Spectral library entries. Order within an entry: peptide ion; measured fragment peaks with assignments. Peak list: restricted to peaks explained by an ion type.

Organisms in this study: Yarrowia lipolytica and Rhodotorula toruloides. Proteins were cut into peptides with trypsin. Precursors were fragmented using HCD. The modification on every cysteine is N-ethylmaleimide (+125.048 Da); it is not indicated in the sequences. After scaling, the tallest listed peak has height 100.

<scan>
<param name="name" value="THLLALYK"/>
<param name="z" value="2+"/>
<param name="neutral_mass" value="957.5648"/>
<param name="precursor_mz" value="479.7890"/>
<mz_array>110.0704 129.1014 130.0854 136.0748 147.1119 211.1181 239.1129 298.2122 310.1754 352.1974 423.2598 429.2652 435.2709 465.2809 494.2966 536.3179 607.3810 649.4022 720.4655</mz_array>
<intensity_array>24 29 20 32 42 11 86 19 34 26 8 75 11 8 12 23 27 25 100</intensity_array>
<annotation>"immonium H" "y1-18" "y1-17" "immonium Y" "y1" "a2" "b2" "LLA internal" "y2" "b3" "y3" "y7^2+" "HLLA internal" "b4" "y4" "b5" "y5" "b6" "y6"</annotation>
</scan>
Confidence: very strong, 99%

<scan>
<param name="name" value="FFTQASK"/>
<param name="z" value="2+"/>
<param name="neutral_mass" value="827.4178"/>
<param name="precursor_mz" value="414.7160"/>
<mz_array>120.0798 129.1014 130.0855 147.1120 230.1122 234.1435 267.1483 295.1439 301.1496 305.1814 332.1742 405.7096 433.2404 534.2880 663.3417 681.3558</mz_array>
<intensity_array>100 7 4 8 6 9 38 6 5 14 3 7 4 54 9 31</intensity_array>
<annotation>"immonium F" "y1-18" "y1-17" "y1" "TQ internal" "y2" "a2" "b2" "TQA internal" "y3" "y6-18^2+" "prec-18^2+" "y4" "y5" "y6-18" "y6"</annotation>
</scan>
Confidence: very strong, 99%

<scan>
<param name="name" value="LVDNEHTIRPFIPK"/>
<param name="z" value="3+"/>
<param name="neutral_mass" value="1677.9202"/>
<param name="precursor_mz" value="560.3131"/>
<mz_array>129.1018 147.1123 185.1645 213.1595 226.1547 244.1653 328.1865 486.3075 489.5964 522.6196 554.3103 554.6384 554.8339 601.3723 619.3566 661.8464 676.3773 718.3875 724.8859 725.3800 733.8904 757.4720 774.4185 783.4243 870.5563 971.6018 1322.6809</mz_array>
<intensity_array>4 4 44 10 6 34 2 2 6 9 2 4 8 2 4 11 13 12 8 8 100 3 3 33 3 5 5</intensity_array>
<annotation>"y1-18" "y1" "a2" "b2" "y2-18" "y2" "b3" "y8^2+" "y12^3+" "y13^3+" "prec-18^3+" "prec-17^3+" "y9^2+" "y5" "y10^2+" "b11^2+" "y11^2+" "b12^2+" "y12-18^2+" "y12-17^2+" "y12^2+" "y6" "y13-18^2+" "y13^2+" "y7" "y8" "b11"</annotation>
</scan>
Confidence: very strong, 99%